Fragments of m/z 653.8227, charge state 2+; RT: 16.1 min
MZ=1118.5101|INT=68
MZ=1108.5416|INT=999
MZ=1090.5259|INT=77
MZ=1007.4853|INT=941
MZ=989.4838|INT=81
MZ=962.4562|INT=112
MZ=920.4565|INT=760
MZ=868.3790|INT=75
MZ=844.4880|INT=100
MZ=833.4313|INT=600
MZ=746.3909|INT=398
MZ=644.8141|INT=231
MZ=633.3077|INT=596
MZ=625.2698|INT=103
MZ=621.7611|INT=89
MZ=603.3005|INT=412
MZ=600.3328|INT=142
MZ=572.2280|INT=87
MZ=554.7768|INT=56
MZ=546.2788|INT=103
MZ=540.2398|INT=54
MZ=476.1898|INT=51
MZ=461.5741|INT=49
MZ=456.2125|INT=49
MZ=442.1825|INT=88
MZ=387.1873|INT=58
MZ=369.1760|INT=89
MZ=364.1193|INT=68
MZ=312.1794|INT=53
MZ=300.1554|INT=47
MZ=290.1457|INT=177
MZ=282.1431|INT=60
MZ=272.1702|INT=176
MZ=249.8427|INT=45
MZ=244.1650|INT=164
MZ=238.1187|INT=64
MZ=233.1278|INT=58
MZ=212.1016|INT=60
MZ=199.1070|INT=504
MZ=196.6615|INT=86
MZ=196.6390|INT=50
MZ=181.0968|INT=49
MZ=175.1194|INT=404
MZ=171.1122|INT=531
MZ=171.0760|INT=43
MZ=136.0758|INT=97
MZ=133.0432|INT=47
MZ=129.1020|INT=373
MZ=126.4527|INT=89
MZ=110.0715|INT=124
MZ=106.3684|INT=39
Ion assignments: 110.07 immonium H; 171.11 a2; 175.12 y1; 181.10 b2-H2O; 199.11 b2; 282.14 b3-H2O; 300.16 b3; 312.18 y2; 369.18 b4-H2O; 387.19 b4; 456.21 b5-H2O; 546.28 y4; 554.78 y10++; 603.30 y11++; 633.31 y5; 644.81 precursor-H2O++; 746.39 y6; 833.43 y7; 920.46 y8; 989.48 y9-H2O; 1007.49 y9; 1090.53 y10-H2O; 1108.54 y10
Best hit: TPTSSSISSFHR (0.99)
Mods: none | Error: -0.4 ppm | Matched intensity: 73% | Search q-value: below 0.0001 | Order not fixed by the main ion series: S9-F10

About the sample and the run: Organism(s): Sordaria macrospora. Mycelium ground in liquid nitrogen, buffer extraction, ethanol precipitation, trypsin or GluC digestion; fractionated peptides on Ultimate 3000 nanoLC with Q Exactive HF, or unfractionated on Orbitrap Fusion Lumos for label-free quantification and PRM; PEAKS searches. Recorded for this sample: strain: R19027 (wild type); genotype: wild type; genome: PRJNA391581; material: mycelium; time: 7 days; medium: BMM liquid medium; method: trypsin digestion, pH 8. The proteins were cleaved with trypsin.